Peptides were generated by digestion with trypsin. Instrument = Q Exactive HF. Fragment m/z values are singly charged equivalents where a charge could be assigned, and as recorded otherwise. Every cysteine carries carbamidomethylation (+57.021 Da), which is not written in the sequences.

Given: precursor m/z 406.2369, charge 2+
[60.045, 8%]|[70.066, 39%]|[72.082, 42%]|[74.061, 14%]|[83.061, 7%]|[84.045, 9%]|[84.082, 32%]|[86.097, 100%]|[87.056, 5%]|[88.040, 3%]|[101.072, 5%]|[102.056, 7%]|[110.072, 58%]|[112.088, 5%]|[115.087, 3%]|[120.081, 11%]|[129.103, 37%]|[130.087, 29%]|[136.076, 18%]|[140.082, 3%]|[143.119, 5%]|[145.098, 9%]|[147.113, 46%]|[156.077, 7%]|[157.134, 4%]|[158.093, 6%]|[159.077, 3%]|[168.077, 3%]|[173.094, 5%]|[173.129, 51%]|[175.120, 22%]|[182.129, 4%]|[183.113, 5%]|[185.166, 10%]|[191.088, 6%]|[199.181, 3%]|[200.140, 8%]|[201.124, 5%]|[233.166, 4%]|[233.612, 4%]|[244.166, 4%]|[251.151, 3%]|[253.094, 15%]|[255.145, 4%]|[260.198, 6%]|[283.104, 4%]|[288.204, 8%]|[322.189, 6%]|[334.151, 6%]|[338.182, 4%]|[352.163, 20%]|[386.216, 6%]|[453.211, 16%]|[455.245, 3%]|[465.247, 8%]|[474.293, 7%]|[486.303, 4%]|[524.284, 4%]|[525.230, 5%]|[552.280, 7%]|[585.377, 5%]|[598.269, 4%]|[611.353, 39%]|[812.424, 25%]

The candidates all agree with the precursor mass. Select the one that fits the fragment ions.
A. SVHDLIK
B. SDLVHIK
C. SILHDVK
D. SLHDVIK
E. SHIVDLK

Candidate D, SLHDVIK. b and y ions matched in the spectrum: 3 for A, 3 for B, 3 for C, 8 for D and 5 for E.

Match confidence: very likely, 90%
Labelled peaks: 60.045: a1, 72.082: imm V, 84.082: imm K-NH3, 86.097: imm L/I, 88.040: imm D, 110.072: imm H, 129.103: y1-H2O, 130.087: y1-NH3, 147.113: y1, 173.129: a2, 183.113: b2-H2O, 201.124: b2, 251.151: internal LH, 253.094: internal HD, 260.198: y2, 338.182: b3, 352.163: internal HDV, 453.211: b4, 465.247: internal LHDV, 474.293: y4, 524.284: a5, 552.280: b5, 611.353: y5